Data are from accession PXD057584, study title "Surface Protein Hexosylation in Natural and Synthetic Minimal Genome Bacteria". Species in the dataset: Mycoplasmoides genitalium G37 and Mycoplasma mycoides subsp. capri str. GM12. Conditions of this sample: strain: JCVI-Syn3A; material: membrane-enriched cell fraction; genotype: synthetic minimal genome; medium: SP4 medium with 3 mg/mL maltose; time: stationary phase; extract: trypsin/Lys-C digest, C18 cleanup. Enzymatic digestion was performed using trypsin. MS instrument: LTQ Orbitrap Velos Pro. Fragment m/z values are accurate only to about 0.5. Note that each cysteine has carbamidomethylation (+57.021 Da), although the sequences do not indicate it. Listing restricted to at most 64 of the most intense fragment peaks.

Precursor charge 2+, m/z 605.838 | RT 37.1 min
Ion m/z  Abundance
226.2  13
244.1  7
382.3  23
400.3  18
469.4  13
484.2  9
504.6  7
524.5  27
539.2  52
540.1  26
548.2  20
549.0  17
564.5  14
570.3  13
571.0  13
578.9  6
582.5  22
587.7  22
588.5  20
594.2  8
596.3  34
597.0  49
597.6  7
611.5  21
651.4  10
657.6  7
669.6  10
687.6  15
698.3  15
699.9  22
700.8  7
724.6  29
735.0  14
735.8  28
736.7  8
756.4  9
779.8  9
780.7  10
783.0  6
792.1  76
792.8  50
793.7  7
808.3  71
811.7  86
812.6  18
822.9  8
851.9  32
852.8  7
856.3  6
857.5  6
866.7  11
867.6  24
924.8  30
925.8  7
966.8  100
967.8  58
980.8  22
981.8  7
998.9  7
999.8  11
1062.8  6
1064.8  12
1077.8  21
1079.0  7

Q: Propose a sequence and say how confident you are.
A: GGATLSISYLTK
Probability: 0.99
Lower-ranked matches: none close

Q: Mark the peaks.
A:
  382.3 b5-H2O
  400.3 b5
  469.4 b6-H2O
  504.6 y9-H2O^2
  524.5 y4
  582.5 b7-H2O
  597.0 parent-H2O^2
  611.5 y5
  669.6 b8-H2O
  687.6 b8
  724.6 y6
  811.7 y7
  812.6 y7 iso1
  924.8 y8
  925.8 y8 iso1
  1064.8 b11

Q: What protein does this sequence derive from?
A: Signal recognition particle protein (ffh, A0AAE2JTB3, Mycoplasma mycoides), residues 256 to 267.

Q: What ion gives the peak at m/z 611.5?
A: m/z 611.5: y5, the last 5 residues (SYLTK), charge 1+.

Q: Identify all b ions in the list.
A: b5, b8 and b11.